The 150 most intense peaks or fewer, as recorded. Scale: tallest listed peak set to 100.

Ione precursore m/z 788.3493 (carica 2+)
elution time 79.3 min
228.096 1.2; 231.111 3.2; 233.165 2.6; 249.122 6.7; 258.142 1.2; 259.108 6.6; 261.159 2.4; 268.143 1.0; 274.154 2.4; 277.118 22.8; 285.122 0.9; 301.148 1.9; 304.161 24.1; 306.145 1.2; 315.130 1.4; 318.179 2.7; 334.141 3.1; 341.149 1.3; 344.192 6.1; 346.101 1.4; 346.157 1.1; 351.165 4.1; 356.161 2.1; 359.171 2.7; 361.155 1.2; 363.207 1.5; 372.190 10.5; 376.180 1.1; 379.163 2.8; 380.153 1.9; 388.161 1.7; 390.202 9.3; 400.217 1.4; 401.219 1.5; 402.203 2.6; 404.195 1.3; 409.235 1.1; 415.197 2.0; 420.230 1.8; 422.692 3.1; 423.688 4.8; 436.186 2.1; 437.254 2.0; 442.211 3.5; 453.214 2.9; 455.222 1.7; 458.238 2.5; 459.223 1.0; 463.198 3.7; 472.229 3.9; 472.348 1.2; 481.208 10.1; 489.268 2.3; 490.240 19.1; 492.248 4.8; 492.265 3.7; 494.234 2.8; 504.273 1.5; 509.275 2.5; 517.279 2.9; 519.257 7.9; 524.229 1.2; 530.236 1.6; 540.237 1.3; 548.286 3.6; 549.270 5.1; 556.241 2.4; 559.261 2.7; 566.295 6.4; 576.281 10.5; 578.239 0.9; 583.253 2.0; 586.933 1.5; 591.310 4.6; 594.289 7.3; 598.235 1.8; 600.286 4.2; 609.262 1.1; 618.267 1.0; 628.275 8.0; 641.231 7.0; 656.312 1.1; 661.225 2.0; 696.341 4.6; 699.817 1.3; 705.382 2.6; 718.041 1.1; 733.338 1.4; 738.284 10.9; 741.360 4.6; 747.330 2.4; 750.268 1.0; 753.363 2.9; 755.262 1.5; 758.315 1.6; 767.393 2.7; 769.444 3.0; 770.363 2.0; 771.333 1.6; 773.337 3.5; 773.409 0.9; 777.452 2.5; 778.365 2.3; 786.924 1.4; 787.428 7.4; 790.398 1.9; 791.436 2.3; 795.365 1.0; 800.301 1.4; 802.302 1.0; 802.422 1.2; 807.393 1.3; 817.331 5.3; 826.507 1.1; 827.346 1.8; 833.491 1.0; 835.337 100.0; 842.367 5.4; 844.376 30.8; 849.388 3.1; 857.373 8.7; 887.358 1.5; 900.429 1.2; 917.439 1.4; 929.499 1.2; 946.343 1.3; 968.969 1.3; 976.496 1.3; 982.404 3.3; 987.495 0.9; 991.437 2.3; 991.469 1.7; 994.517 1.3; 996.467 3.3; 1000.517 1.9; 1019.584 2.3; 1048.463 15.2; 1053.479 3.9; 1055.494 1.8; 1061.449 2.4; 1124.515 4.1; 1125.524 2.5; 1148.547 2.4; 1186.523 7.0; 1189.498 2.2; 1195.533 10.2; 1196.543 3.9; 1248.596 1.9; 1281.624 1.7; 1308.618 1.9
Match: EFIFGFPPC[Trioxidation]WER
Match confidence: good
Not ruled out: n/a
PTMs: trioxidation on C9
Chemical formula: C75H98N16O20S
Monoisotopic mass: 1574.6864 Da
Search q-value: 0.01
Order not fixed by the main ion series: E1-F2, F4-G5, E11-R12
Fragment assignments: int(FI-CO) (233.165); a2 (249.122); b2-H2O (259.108); int(FI) (261.159); b2 (277.118); y2 (304.161); int(IFG) (318.179); b3-H2O (372.190); b3 (390.202); y3-H2O (472.229); y3 (490.240); b4-H2O (519.257); a5 (566.295); b5-H2O (576.281); b5 (594.289); y4 (641.231); int(PPC[Trioxidation]WE) (661.225); y5 (738.284); b6 (741.360); y6-H2O (817.331); y6 (835.337); y7 (982.404)

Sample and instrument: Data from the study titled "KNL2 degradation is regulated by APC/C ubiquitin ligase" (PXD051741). The specimen is from Arabidopsis thaliana. Sample details: extract: IgG bead affinity purification, in-gel tryptic digest. Proteins were cut into peptides with trypsin. Analysis was carried out on maXis.